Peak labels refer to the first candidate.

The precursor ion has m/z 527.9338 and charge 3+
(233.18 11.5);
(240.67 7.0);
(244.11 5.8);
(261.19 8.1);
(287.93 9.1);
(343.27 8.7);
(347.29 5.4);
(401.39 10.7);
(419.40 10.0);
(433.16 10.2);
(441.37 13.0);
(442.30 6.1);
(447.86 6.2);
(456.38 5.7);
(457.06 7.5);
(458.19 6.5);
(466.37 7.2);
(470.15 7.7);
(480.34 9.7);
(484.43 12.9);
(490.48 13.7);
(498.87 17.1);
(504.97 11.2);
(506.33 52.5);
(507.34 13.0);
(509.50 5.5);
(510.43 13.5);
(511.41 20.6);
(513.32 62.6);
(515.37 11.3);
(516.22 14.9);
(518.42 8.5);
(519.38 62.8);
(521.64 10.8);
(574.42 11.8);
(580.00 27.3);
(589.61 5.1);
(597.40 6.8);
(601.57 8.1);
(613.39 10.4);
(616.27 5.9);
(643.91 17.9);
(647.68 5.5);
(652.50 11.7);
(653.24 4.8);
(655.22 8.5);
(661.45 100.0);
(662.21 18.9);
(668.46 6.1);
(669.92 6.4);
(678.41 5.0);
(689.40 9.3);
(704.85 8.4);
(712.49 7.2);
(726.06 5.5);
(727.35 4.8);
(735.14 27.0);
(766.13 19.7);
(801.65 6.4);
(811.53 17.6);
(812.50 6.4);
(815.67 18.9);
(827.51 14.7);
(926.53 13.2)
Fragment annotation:
y5+ 574.42
y5++ 287.93
y6+ +D 689.40
y9++ +GQF 511.41
y10++ +H 580.00
y11++ +Y 661.45
y12++ +F 735.14
y12+++ 490.48
b2+ +LF 261.19
b8++ 504.97
b11++ +SSR 669.92
a2+ 233.18
Possible sequences:
#1 LFYHGQFDSSRPK (prob. 99%)
PTMs: none
Theoretical neutral mass: 1580.7736 Da
Precursor error: +3.8 ppm
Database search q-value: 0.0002
Source protein: Alkyl hydroperoxide reductase (BAE27_14375, A0A1E7YTC9)
Protein positions: 132-144
Species: Acidithiobacillus caldus
Observed mass: 1580.780 Da
Residues whose order the peaks leave open: G5-F7, S9-R11, P12-K13

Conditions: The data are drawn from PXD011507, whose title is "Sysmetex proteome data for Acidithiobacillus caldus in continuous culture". The origin of the sample is Acidithiobacillus caldus. Recorded for this sample: strain: DSM 8584; genome: GCF_000175575.2; setting: axenic continuous culture, 38 °C; medium: Mackintosh basal salt medium with 5 mM potassium tetrathionate, pH 2.0. Peptides were generated by digestion with trypsin. The peptide ions were fragmented by CID; the mass spectrometer was LTQ Orbitrap Elite. Fragment tolerance: 0.5 m/z.